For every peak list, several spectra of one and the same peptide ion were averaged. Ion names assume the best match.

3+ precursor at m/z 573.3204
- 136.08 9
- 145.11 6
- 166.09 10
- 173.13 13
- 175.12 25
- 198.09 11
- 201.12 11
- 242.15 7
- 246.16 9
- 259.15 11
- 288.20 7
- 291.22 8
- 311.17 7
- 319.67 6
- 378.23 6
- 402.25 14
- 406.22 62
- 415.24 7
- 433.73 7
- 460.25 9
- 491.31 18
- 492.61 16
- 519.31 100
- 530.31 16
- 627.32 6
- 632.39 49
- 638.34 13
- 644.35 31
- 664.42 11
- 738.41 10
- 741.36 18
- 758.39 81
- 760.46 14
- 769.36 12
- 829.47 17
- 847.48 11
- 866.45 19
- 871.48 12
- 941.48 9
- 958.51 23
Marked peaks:
* 175.12 = y1 +R
* 288.20 = y2 +I
* 402.25 = y3 +N
* 530.31 = y4 +Q
* 644.35 = y5 +N
* 758.39 = y6 +N
* 871.48 = y7 +L
* 958.51 = y8 +S
* 259.15 = b1 +[+144.1021]-N
* 406.22 = b2 +F
* 519.31 = b3 +I
* 632.39 = b4 +L
* 847.48 = b6 +QS
* 627.32 = y5-NH3
* 741.36 = y6-NH3
* 941.48 = y8-NH3
* 829.47 = b6-H2O
* 378.23 = a2
* 491.31 = a3
* 173.13 = int(SL-CO)
* 201.12 = int(SL)
* 242.15 = int(LQ)
* 145.11 = cleaved tag
Likeliest peptide: [+144.1021]-NFILQSLNNQNIR [secure]
Mods: an iTRAQ 4-plex tag on the N-terminus
Molecular formula: C72[13C]3H124N23[15N]O22
Calculated mass: 1716.9393 Da
Matched intensity: 76%
Cleavages seen: 12 of 12

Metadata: In terms of species, the sample is from Plasmodium falciparum. Ion dissociation was performed by HCD.